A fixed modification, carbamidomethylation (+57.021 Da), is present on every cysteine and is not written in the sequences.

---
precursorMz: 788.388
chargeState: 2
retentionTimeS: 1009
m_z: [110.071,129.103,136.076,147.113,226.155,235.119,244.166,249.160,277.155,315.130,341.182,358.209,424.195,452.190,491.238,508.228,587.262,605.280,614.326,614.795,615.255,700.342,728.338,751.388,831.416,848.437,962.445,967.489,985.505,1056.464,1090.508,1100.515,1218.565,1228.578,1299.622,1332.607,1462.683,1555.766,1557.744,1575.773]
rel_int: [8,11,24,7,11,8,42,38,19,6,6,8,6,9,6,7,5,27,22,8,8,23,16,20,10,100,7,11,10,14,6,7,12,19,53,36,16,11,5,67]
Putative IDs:
#1 IYAGADHPHGAQNPK (prob. 99%)
Formula: C69H102N22O21; Explained intensity: 90%; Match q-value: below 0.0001; Observed mass: 1574.761 Da
Assignments:
imm(H): 110.071
y1-H2O: 129.103
imm(Y): 136.076
y1: 147.113
y2-H2O: 226.155
internal HP: 235.119
y2: 244.166
a2: 249.160
b2: 277.155
internal AGAD: 315.130
y3-NH3: 341.182
y3: 358.209
internal PHGAQ: 491.238
internal PHGAQN: 605.280
y6: 614.326
y12++: 614.795
a7: 700.342
b7: 728.338
y7: 751.388
y8-NH3: 831.416
y8: 848.437
b9: 962.445
y9: 985.505
b11: 1090.508
y10: 1100.515
b12: 1218.565
y12: 1228.578
y13: 1299.622
b13: 1332.607
y14: 1462.683
parent: 1575.773

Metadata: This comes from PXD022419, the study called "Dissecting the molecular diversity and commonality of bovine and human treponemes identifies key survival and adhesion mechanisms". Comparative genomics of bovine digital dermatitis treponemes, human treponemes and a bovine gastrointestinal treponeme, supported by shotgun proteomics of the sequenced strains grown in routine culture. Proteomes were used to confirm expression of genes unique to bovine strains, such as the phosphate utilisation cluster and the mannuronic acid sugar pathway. The sample: organism: Treponema phagedenis; material: cell pellet. Protease: trypsin. Spectra from Q Exactive.